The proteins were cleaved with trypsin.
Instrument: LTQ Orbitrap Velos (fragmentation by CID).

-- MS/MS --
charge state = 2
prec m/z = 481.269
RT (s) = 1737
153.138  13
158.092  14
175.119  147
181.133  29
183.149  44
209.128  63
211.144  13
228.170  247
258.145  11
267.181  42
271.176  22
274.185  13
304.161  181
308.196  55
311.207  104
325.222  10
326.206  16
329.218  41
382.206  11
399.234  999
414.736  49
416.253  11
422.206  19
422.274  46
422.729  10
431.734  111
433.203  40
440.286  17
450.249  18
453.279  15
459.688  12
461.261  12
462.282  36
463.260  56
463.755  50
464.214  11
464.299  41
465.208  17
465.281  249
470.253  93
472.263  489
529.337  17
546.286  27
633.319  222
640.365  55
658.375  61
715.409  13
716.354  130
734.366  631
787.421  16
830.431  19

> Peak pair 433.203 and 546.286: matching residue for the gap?
The distance between the peaks is 113.083, which fits the residue mass of leucine or isoleucine (L/I), 113.084.

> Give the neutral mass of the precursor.
Multiplying (m/z − 1.00728) by 2 gives a neutral mass of 960.523 Da.

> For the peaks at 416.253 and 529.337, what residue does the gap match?
Spacing 113.084 -> leucine or isoleucine (L/I), residue mass 113.084.

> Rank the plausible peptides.
VKTSIEER, probability 99%

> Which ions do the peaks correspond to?
175.119: y1 +R | 304.161: y2 +E | 433.203: y3 +E | 546.286: y4 +I | 633.319: y5 +S | 734.366: y6 +T | 431.734: y7++ +K | 228.170: b2 +VK | 329.218: b3 +T | 416.253: b4 +S | 529.337: b5 +I | 658.375: b6 +E | 787.421: b7 +E | 158.092: y1-NH3 | 716.354: y6-H2O | 422.729: y7-H2O++ | 211.144: b2-NH3 | 311.207: b3-H2O | 640.365: b6-H2O | 472.263: parent-H2O++

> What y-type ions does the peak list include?
y1, y2, y3, y4, y5, y6 and y7.

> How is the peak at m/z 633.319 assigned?
The ion at m/z 633.319 is y5, corresponding to the last 5 residues (SIEER), charge 1+.